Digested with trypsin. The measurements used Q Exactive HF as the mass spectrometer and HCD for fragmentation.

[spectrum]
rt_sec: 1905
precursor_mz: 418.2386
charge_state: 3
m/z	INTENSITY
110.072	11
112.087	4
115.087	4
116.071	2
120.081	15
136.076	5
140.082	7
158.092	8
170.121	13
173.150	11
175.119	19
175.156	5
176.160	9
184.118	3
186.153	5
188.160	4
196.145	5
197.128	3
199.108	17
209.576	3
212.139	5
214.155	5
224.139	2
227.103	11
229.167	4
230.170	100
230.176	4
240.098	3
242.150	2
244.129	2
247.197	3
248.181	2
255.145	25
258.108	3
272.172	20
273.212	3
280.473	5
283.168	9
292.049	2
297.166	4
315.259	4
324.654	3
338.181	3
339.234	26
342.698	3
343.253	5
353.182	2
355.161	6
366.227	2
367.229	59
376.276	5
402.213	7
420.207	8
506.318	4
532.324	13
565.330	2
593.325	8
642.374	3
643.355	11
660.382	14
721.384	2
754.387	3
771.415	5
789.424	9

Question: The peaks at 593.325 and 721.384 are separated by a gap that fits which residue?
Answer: Taking the difference yields 128.059, in agreement with glutamine (Q), residue mass 128.059.

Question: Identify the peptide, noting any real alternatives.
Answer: [+229.1629]-HPEQIFPR, 99%

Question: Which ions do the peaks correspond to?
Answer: 110.072 (imm(H)) | 112.087 (imm(R-NH3)) | 120.081 (imm(F)) | 158.092 (y1-NH3) | 175.119 (y1) | 184.118 (b1++) | 199.108 (int. PE-CO) | 214.155 (int. QI-CO) | 227.103 (int. PE) | 230.170 (tag ion) | 240.098 (int. EQ-H2O) | 242.150 (int. QI) | 255.145 (y2-NH3) | 258.108 (int. EQ) | 272.172 (y2) | 297.166 (b3++) | 339.234 (a1) | 355.161 (int. PEQ) | 367.229 (b1) | 402.213 (y3-NH3) | 532.324 (y4) | 565.330 (a3) | 593.325 (b3) | 643.355 (y5-NH3) | 660.382 (y5) | 721.384 (b4) | 771.415 (y6-H2O) | 789.424 (y6)

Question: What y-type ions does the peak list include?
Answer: y1, y2, y4, y5 and y6.

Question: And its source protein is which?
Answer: Small ribosomal subunit protein uS9m (MRPS9, P82933), residues 127 to 134.

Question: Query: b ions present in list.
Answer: b1, b3 and b4.

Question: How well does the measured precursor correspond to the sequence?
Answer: We calculate m/z 418.2382, so the error is +1.0 ppm.